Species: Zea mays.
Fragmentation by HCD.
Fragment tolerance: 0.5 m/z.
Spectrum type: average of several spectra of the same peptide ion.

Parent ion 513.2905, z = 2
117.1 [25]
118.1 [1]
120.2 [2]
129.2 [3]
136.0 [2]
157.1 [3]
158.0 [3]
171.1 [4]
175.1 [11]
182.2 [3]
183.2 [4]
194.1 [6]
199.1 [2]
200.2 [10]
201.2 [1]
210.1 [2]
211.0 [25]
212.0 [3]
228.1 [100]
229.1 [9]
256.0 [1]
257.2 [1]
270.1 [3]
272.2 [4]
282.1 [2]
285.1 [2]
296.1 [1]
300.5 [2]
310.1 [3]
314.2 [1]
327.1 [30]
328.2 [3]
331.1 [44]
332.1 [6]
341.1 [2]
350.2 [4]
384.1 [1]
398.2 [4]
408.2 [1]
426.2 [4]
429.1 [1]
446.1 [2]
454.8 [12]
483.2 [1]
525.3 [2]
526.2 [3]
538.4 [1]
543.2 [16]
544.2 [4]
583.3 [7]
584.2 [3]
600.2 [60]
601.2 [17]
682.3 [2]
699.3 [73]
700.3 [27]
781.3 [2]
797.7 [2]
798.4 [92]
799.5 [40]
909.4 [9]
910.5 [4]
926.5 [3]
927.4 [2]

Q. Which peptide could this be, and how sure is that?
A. VQVVGPDGVR
Confidence in the match: almost certain, 99%
Other candidates: n/a

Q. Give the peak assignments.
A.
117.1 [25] n/a
118.1 [1] n/a
120.2 [2] n/a
129.2 [3] n/a
136.0 [2] n/a
157.1 [3] y1-H2O
158.0 [3] y1-NH3
171.1 [4] n/a
175.1 [11] y1
182.2 [3] n/a
183.2 [4] n/a
194.1 [6] n/a
199.1 [2] n/a
200.2 [10] a2
201.2 [1] n/a
210.1 [2] n/a
211.0 [25] b2-NH3
212.0 [3] n/a
228.1 [100] b2
229.1 [9] n/a
256.0 [1] n/a
257.2 [1] n/a
270.1 [3] n/a
272.2 [4] y5^2
282.1 [2] n/a
285.1 [2] n/a
296.1 [1] n/a
300.5 [2] n/a
310.1 [3] b3-NH3
314.2 [1] n/a
327.1 [30] b3
328.2 [3] n/a
331.1 [44] y3
332.1 [6] n/a
341.1 [2] n/a
350.2 [4] y7^2
384.1 [1] n/a
398.2 [4] a4
408.2 [1] n/a
426.2 [4] b4
429.1 [1] n/a
446.1 [2] y4
454.8 [12] y9-H2O^2
483.2 [1] n/a
525.3 [2] n/a
526.2 [3] y5-NH3
538.4 [1] n/a
543.2 [16] y5
544.2 [4] y5 13C
583.3 [7] y6-NH3
584.2 [3] y6-NH3 13C
600.2 [60] y6
601.2 [17] y6 13C
682.3 [2] y7-NH3
699.3 [73] y7
700.3 [27] y7 13C
781.3 [2] y8-NH3
797.7 [2] n/a
798.4 [92] y8
799.5 [40] y8 13C
909.4 [9] y9-NH3
910.5 [4] y9-NH3 13C
926.5 [3] y9
927.4 [2] y9 13C